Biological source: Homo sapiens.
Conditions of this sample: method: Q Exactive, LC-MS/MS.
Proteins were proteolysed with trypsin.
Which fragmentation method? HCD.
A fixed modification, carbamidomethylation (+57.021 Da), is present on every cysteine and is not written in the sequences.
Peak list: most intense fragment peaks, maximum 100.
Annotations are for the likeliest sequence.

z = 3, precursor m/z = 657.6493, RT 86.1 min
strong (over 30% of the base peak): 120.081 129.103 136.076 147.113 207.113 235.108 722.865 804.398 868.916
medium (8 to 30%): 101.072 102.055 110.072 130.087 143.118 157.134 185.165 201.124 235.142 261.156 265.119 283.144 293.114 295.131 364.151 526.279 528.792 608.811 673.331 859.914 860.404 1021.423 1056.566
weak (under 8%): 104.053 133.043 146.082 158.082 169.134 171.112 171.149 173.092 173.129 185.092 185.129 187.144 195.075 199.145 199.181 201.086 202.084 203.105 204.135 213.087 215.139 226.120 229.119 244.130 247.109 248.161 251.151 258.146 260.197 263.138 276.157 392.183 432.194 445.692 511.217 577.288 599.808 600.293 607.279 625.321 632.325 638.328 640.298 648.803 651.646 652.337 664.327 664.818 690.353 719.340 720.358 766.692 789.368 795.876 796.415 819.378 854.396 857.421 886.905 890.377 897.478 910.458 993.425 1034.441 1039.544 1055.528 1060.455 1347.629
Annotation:
ion	m/z
y1 +K	147.113
y2 +N	261.156
y10++	528.792
y11++ +C	608.811
y12++ +E	673.331
y13++ +V	722.865
y14++ +Y	804.398
y15++ +E	868.916
b2 +AY	235.108
b3 +E	364.151
y1-H2O	129.103
y1-NH3	130.087
y2-NH3	244.130
y11-H2O++	599.808
y11-NH3++	600.293
y12-H2O++	664.327
y12-NH3++	664.818
y15-H2O++	859.914
y15-NH3++	860.404
a2	207.113
precursor-H2O+++	651.646
TA internal	173.092
AE internal	201.086
VE-CO internal	201.124
VE internal	229.119
YV-CO internal	235.142
YV internal	263.138
YE-CO internal	265.119
YE internal	293.114
EYV internal	392.183
imm(E)	102.055
imm(C(cam))	133.043
imm(Y)	136.076
Best match: AYEYVECPIRGTAAENK, near certain, 99%
Monoisotopic mass: 1969.9204 Da
Error: +2.9 ppm
Species: Homo sapiens
Measured neutral mass: 1969.926 Da
Residues whose order the peaks leave open: A1-Y2, P8-E15